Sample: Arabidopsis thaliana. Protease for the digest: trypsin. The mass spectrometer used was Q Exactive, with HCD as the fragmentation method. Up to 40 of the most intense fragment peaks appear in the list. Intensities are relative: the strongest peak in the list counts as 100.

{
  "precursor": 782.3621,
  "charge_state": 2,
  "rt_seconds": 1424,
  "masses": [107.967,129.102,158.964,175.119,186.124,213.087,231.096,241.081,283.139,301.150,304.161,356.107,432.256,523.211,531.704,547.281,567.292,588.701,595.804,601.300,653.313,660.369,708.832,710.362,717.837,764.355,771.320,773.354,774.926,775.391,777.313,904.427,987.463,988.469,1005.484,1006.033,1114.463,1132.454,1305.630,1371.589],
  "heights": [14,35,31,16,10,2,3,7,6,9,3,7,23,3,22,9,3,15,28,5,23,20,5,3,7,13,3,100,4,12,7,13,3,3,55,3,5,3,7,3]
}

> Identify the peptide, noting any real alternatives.
EEDGKTEDIDKER, 99%

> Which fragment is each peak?
precursor-H2O++ (773.35), y8 (1005.48), y10++ (595.80), y3 (432.26), y11++ (653.31), y5 (660.37), y1 (175.12), y7 (904.43), y6 (775.39), internal-GK (186.12), internal-DGK (301.15), y4 (547.28), b2-H2O (241.08), b3-H2O (356.11), y12++ (717.84), y11 (1305.63), y12-H2O++ (708.83), b10-H2O (1114.46), b10 (1132.45), b7-H2O (771.32), y9++ (567.29), a2 (231.10), y2 (304.16), b12-H2O (1371.59), y8-NH3 (988.47), y8-H2O (987.46)

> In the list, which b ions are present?
b10.

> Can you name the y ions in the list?
y1, y2, y3, y4, y5, y6, y7, y8, y9, y10, y11 and y12.

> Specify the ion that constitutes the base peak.
The identity of the m/z 773.354 peak is precursor-H2O++: the whole peptide after loss of water.

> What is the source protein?
Sister chromatid cohesion protein PDS5 homolog A (PDS5A, B6EUB3), residues 1009 to 1021 (other genes whose proteins hold it: 4).